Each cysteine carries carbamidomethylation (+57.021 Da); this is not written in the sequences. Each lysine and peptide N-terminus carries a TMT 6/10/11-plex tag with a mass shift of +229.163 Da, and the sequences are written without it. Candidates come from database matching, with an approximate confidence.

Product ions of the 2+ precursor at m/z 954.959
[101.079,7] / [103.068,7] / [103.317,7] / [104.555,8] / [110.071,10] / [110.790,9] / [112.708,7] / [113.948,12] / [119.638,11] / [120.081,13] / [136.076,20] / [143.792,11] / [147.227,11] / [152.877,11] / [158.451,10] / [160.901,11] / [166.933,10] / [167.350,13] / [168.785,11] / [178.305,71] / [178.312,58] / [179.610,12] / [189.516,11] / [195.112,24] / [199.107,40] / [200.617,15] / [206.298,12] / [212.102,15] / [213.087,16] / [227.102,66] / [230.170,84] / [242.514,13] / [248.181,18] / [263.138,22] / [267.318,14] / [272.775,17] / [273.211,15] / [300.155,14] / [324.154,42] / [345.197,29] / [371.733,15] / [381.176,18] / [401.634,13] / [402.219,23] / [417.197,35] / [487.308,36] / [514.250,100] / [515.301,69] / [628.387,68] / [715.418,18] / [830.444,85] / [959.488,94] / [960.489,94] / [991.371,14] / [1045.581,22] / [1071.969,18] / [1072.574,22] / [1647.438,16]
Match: DGILSDEIYCPPETA, probability 0.99
Modifications: only the fixed ones; Elemental formula: C80[13C]4H130N17[15N]O30S; Calculated mass: 1907.9026 Da; Bond coverage: 10 of 14; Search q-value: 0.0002; From protein: Ezrin (Ezr, P26040); Species: Mus musculus; Termini: one end was not made by the enzyme; Stretches of unproven order: Y9-C10, P12-A15
Assignments:
136.076,Y immonium
230.170,cleaved tag
324.154,internal PPE
345.197,b1
402.219,b2
417.197,y4
487.308,a3
514.250,y5
515.301,b3
628.387,b4
715.418,b5
830.444,b6
959.488,b7
960.489,b7+i
1072.574,b8

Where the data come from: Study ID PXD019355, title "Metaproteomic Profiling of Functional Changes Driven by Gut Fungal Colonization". The analysed material came from Mus musculus. Sample conditions: material: jejunal tissue. Proteins were digested with trypsin. Note that the data were acquired on Orbitrap Fusion Lumos with HCD fragmentation.